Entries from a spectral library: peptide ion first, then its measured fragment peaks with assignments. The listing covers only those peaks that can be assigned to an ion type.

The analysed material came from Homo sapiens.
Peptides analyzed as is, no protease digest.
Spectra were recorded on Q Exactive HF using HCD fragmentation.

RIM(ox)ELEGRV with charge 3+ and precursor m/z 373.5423
84.05(135) "Imm-E-H2O"
86.10(999) "Imm-L/I"
102.06(266) "Imm-E"
209.12(151) "b3++"
242.20(55) "a2"
257.16(50) "y2-NH3"
270.20(241) "b2"
331.21(274) "y3"
353.23(53) "b3-CH4SO"
417.23(233) "b3"
442.24(132) "y4-H2O"
460.26(615) "y4"
482.28(114) "b4-CH4SO"
518.28(125) "a4"
546.28(407) "b4"
573.34(75) "y5"
Conf.: secure